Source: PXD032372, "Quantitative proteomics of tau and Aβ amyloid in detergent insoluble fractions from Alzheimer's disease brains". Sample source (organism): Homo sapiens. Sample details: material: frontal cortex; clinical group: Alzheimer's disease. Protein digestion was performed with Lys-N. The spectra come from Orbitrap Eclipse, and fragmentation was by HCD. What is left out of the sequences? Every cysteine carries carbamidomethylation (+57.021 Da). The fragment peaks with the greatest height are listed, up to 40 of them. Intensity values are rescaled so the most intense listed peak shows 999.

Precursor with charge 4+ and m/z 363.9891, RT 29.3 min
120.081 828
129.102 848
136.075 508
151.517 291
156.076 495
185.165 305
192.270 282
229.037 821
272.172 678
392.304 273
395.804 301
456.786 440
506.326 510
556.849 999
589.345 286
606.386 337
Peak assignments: {"y2": 272.172, "y8++": 456.786, "y9++": 506.326, "y10++": 556.849, "y11++": 606.386}
Match: KLVTVIRSGVKPR
Est. probability: 0.90
Modified residues: none
Chemical formula: C65H121N21O16
Error: -1.9 ppm
Explained intensity: 36%
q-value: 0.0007
Taxon: Homo sapiens
Neutral mass: 1451.927 Da
Residues whose order the peaks leave open: K1-L2, I6-K11, P12-R13